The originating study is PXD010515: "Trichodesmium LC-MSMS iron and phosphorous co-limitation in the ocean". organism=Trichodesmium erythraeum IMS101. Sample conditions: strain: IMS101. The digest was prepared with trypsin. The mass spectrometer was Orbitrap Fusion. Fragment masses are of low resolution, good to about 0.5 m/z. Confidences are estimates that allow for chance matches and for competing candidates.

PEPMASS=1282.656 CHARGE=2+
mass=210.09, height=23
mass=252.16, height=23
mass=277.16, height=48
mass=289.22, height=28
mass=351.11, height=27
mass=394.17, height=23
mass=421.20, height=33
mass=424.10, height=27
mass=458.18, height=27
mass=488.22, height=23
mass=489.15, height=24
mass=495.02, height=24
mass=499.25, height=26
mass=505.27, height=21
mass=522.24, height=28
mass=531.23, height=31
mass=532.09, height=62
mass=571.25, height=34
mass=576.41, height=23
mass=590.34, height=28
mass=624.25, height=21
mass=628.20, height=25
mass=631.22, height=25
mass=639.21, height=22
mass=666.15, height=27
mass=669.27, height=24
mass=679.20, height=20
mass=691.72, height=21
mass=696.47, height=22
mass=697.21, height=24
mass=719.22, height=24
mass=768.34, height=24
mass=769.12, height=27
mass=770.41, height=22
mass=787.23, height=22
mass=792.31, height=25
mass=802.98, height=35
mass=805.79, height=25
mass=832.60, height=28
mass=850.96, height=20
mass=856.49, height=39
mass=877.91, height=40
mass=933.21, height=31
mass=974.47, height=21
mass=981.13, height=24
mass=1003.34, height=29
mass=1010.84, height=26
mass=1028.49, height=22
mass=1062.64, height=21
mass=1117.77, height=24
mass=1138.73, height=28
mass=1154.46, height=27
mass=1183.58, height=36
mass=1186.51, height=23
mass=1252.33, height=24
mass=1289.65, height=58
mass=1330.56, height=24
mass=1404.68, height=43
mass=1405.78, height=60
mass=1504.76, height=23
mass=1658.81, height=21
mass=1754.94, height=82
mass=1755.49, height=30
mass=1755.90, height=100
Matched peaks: 289.22 is y2, 531.23 is y4, 1186.51 is y10, 1404.68 is y12, 1754.94 is y16, 877.91 is y16++, 421.20 is b4, 697.21 is b6, 628.20 is y5-H2O, 532.09 is b5-H2O, 679.20 is b6-H2O, 792.31 is b7-H2O, 1289.65 is b12-H2O, 522.24 is a5, 669.27 is a6
Candidate: SGEFEFLPGPVFANVLLTDEINR
How sure: 90%
Other possibilities: none close
Modifications: none
Formula: C118H178N28O36
Calculated mass: 2563.2959 Da
Explained intensity: 29%
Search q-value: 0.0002
From protein: ATPase associated with various cellular activities, AAA_3 (Tery_1862, Q114F6)
Precursor neutral mass: 2563.297 Da